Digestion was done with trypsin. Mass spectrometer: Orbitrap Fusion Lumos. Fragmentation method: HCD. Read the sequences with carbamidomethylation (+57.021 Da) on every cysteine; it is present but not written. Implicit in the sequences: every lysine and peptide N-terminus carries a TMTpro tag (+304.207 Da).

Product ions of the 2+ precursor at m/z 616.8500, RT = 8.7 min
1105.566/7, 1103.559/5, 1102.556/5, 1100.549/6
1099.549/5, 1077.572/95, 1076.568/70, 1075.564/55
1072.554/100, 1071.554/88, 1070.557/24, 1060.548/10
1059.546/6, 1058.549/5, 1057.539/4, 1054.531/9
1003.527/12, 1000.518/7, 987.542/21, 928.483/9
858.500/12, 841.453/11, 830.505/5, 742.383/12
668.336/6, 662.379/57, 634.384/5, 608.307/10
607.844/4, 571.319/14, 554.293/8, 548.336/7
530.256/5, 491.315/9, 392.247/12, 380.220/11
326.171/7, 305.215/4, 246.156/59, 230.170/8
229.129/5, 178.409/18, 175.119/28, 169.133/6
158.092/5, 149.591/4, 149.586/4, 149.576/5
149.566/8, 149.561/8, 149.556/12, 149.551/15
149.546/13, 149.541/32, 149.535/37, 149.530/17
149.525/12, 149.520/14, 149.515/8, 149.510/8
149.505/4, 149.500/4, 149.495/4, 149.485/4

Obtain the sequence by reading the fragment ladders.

The uncharged mass of the precursor at m/z 616.8500 (2+) is 1231.685 Da.

The y ions, taken from the C-terminus, build up from water plus a proton (19.018):
y1 175.119: +156.101 = R
y2 246.156: +71.037 = A
y? 571.319: +325.163 = a stretch of undetermined residues
y? 742.383: +171.064 = possibly G + N (order not shown)
y? 841.453: +99.070 = V
Subtract the last y ion from the whole peptide (MH+): 391.24 = S with the terminal +304.21

Stepping through the b ions from the N-terminus, beginning from a proton (1.007):
b1 392.247: +391.240 = S with the terminal +304.21
b2 491.315: +99.068 = V
b3 548.336: +57.021 = G
b4 662.379: +114.043 = N
b6 858.500: +196.121 = possibly P + V (order not shown)
b7 987.542: +129.042 = E
Whole peptide (MH+, less water) minus the last b ion: 227.14 = possibly A + R, or L/I + N, or Q + V (order not shown)

Partial sequence: SVGN[gap 196.121]EAR.

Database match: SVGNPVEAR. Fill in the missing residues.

196.121: PV, 196.121 by calculation
Whole peptide: calculated 1231.685 Da, measured 1231.685.

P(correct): 99%
What each peak is: y1-NH3 (158.092), y1 (175.119), y2-NH3 (229.129), y2 (246.156), tag ion (305.215), internal PVE (326.171), b1 (392.247), b2 (491.315), b3 (548.336), y5-NH3 (554.293), y5 (571.319), precursor-H2O++ (607.844), a4 (634.384), b4 (662.379), y6-NH3 (668.336), y7 (742.383), a6 (830.505), y8 (841.453), b6 (858.500), b7 (987.542)